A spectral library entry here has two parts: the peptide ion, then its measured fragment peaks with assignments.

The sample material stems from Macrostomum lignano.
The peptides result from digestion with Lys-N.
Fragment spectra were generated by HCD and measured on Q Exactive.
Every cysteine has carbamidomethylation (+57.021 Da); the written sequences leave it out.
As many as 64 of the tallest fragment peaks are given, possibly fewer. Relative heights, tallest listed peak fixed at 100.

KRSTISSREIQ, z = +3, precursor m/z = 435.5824
101.072 13 <imm Q>
102.056 15 <imm E>
110.072 14
112.088 4 <imm R-NH3>
115.087 4
116.071 6
129.103 24
130.050 61 <y1-NH3>
133.061 9
136.076 5
147.077 42 <y1>
173.129 4
175.119 5
187.144 4
214.635 8
228.632 5 <b4-NH3++>
237.146 5 <b4++>
249.164 4
257.677 7
262.171 4
268.177 7 <b2-NH3>
270.685 14
271.176 15
273.156 4 <y4++>
279.690 100
284.682 5 <b5-H2O++>
323.206 5
339.865 5
343.522 5
349.197 10
377.560 7
412.231 4
428.263 4
429.257 4
432.220 4
438.246 5
443.188 4
445.290 5 <a4>
450.258 7 <b8-NH3++>
455.273 10 <b4-H2O>
456.256 24 <b4-NH3>
458.271 4 <internal RSTI>
458.770 14 <b8++>
460.216 9 <internal SSRE>
473.284 11 <b4>
500.781 13
509.294 32
514.286 4 <b9-H2O++>
514.779 25 <b9-NH3++>
523.292 58 <b9++>
545.306 14 <y4>
557.324 9
558.373 4
560.317 4
565.836 34
571.323 6 <b10-NH3++>
573.299 9
579.835 17 <b10++>
615.310 5 <y5-NH3>
632.337 21 <y5>
644.354 4
701.359 5 <y6-H2O>
702.343 15 <y6-NH3>
719.370 66 <y6>
Match probability: 0.99

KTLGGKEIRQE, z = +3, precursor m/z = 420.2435
101.072 4 <imm Q>
101.108 3 <a1>
102.056 9 <imm E>
110.072 5
112.088 3 <imm R-NH3>
115.087 3
116.071 3
120.081 4
129.103 100
130.050 4 <y1-H2O>
136.076 2
141.103 3
143.118 4
148.061 5 <y1>
151.087 3
169.098 3
169.134 3
175.119 6
185.129 6
186.124 11 <internal GK>
187.144 45 <internal TL-CO>
195.113 4
197.129 9 <internal TL-H2O>
209.934 5
212.140 3 <b2-H2O>
213.124 5 <b2-NH3>
215.140 10 <internal TL>
226.119 3
226.155 3
243.146 6 <internal GGK>
258.109 3 <y2-H2O>
259.093 3 <y2-NH3>
262.152 6
323.209 2
372.188 3 <internal GGKE>
399.235 3 <internal EIR>
401.725 5 <y6++>
414.567 7 <prec-NH3+++>
415.195 5 <y3-NH3>
430.236 5 <y7++>
432.221 16 <y3>
449.742 3 <y8-H2O++>
450.234 3 <y8-NH3++>
457.279 5 <b5>
458.747 31 <y8++>
465.245 5
485.272 3
506.284 3 <y9-H2O++>
508.268 2
508.761 15
515.289 21 <y9++>
545.305 35 <y4>
556.806 6 <y10-H2O++>
564.810 6
565.813 27 <y10++>
570.804 5
586.321 3
656.338 5 <y5-H2O>
657.328 2 <y5-NH3>
674.348 36 <y5>
802.444 3 <y6>
859.464 6 <y7>
899.464 3 <y8-NH3>
916.486 32 <y8>
Match probability: 0.99

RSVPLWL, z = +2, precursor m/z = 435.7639
104.108 1
114.092 2 <y1-H2O>
120.081 4
123.081 1
129.103 1
130.065 10
132.081 9
132.102 17 <y1>
144.081 5
157.109 2
159.092 100 <imm W>
169.076 3
170.060 4
178.054 2
183.149 3 <internal PL-CO>
184.073 4
187.087 16
199.119 1
210.150 1
211.145 2 <internal PL>
220.635 3 <b4++>
227.114 2 <b2-NH3>
228.159 2
230.139 1
244.141 2 <b2>
273.160 1
301.155 26
315.214 5 <a3>
318.181 6 <y2>
323.233 2
326.182 2 <b3-NH3>
343.209 23 <b3>
360.202 1
370.216 2 <b6++>
424.267 1
439.278 1
440.262 4 <b4>
508.325 3
525.352 58 <a5>
536.319 2 <b5-NH3>
552.365 1
553.346 68 <b5>
610.368 2
694.404 1
695.460 1
711.431 18 <a6>
739.426 11 <b6>
Match probability: 0.99